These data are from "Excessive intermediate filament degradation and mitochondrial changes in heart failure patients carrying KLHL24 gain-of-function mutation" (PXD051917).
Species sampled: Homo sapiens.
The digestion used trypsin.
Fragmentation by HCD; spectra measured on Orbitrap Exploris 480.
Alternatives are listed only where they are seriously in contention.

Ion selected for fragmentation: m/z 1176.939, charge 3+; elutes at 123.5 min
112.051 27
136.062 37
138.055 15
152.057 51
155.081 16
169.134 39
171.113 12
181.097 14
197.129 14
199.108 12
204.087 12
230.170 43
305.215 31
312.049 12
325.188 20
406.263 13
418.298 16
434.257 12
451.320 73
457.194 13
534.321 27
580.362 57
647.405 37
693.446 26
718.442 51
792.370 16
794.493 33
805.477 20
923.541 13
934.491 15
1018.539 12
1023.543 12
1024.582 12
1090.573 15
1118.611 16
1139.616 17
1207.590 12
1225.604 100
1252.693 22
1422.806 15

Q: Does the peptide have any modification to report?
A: Reportable modification: yes; a TMTpro tag on the N-terminus, dioxidation on W6 and a TMTpro tag on K27.

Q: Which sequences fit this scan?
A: [TMTpro]-TQLASW[Dioxidation]SDPTEETGPVAGILDTETLEK[TMTpro] (highly likely)

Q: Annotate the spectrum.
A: 451.320 is y1 +K[TMTpro], 580.362 is y2 +E, 693.446 is y3 +L, 794.493 is y4 +T, 923.541 is y5 +E, 1024.582 is y6 +T, 1139.616 is y7 +D, 1252.693 is y8 +L, 1422.806 is y10 +GI, 406.263 is b1 +[TMTpro]-T, 534.321 is b2 +Q, 647.405 is b3 +L, 718.442 is b4 +A, 805.477 is b5 +S, 1023.543 is b6 +W[Dioxidation], 1225.604 is b8 +SD, 1207.590 is b8-H2O, 155.081 is internal-GP, 169.134 is internal-PV-CO, 171.113 is internal-VA, 181.097 is internal-PT-H2O, 197.129 is internal-PV, 199.108 is internal-PT, 325.188 is internal-GPVA, 457.194 is internal-PTEE, 305.215 is cleaved tag

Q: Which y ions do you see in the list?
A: y1, y2, y3, y4, y5, y6, y7, y8 and y10.